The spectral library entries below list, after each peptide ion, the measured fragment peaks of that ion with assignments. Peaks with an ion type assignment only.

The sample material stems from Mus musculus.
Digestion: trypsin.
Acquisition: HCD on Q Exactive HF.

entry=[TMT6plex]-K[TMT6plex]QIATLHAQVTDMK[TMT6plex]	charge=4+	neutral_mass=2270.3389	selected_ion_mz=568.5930
ProductMz | RelativeIntensity | ion
181.108 | 4 | int(HA-CO)
200.103 | 14 | int(AQ)
209.103 | 9 | int(HA)
217.082 | 4 | int(TD)
230.170 | 46 | intact tag
294.217 | 2 | b1++
358.246 | 10 | b2++
376.275 | 31 | y1
414.789 | 12 | b3++
417.604 | 9 | b7+++
441.284 | 3 | b8+++
450.307 | 32 | b4++
483.970 | 3 | b9+++
484.304 | 4 | b9+++ isotope
491.826 | 23 | b5-H2O++
500.831 | 100 | b5++
507.316 | 57 | y2
548.368 | 15 | b6-H2O++
557.373 | 85 | b6++
587.427 | 4 | b1
622.343 | 26 | y3
625.903 | 9 | b7++
661.421 | 3 | b8++
705.379 | 3 | y4-H2O
715.486 | 4 | b2
723.391 | 39 | y4
822.459 | 15 | y5
899.607 | 6 | b4
933.492 | 5 | y6-NH3
950.517 | 3 | y6
1000.656 | 10 | b5
1021.552 | 3 | y7
1085.745 | 3 | a6
1113.738 | 8 | b6
ID confidence: almost certain, 99%

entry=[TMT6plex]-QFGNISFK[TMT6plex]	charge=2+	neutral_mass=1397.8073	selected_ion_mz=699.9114
ProductMz | RelativeIntensity | ion
120.081 | 8 | F immonium
172.072 | 1 | int(GN)
230.170 | 100 | intact tag
319.140 | 7 | int(FGN)
330.233 | 29 | a1
358.228 | 44 | b1
376.275 | 26 | y1
477.302 | 7 | a2
505.297 | 9 | b2
523.344 | 16 | y2
562.318 | 7 | b3
592.366 | 2 | y3-H2O
610.376 | 28 | y3
648.366 | 9 | a4
676.362 | 32 | b4
723.460 | 7 | y4
761.451 | 12 | a5
789.448 | 8 | b5
820.473 | 2 | y5-NH3
837.502 | 2 | y5
848.484 | 2 | a6
858.468 | 4 | b6-H2O
876.478 | 7 | b6
894.523 | 8 | y6
1041.591 | 8 | y7
ID confidence: almost certain, 99%